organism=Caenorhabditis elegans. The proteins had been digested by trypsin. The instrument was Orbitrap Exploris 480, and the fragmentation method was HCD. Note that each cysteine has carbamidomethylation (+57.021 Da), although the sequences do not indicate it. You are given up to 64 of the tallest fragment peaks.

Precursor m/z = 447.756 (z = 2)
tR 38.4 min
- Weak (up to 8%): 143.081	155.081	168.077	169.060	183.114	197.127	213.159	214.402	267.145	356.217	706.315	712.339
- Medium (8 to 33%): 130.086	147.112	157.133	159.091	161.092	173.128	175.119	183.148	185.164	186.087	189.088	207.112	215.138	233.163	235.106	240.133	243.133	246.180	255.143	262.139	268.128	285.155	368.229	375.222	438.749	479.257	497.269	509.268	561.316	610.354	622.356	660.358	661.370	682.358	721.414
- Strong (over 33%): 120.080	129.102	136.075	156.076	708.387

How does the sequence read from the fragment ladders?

Neutral mass 893.497 Da (precursor m/z 447.756, 2+).

The y series is read from the C-terminus and starts from water plus a proton (19.018):
y1 156.076: +137.058 = H
y2 255.143: +99.067 = V
y3 368.229: +113.086 = L/I
y4 497.269: +129.040 = E
y5 610.354: +113.085 = L/I
How far from the last y ion to MH+? 284.15 = maybe Q + R; order not shown

From a start of one proton (1.007), the b ions read from the N-terminal end:
b2 186.087: +185.080 = maybe A + N, or G + Q; order not shown
b3 285.155: +99.068 = V

These singly charged ions give only part of the sequence: [gap 185.080]VLELVH. L stands for leucine or isoleucine, which have the same mass.

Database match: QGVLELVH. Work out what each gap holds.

185.080 = QG (calculated 185.080)
Its calculated mass is 893.497 Da, and the precursor gives 893.497.

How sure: 99%
Ions assigned: 156.076 (y1), 255.143 (y2), 368.229 (y3), 497.269 (y4), 610.354 (y5), 186.087 (b2), 285.155 (b3), 479.257 (y4-H2O), 240.133 (y4-H2O++), 168.077 (b2-H2O), 169.060 (b2-NH3), 267.145 (b3-H2O), 268.128 (b3-NH3), 509.268 (b5-H2O), 622.356 (b6-H2O), 721.414 (b7-H2O), 438.749 (precursor-H2O++), 356.217 (LEL internal)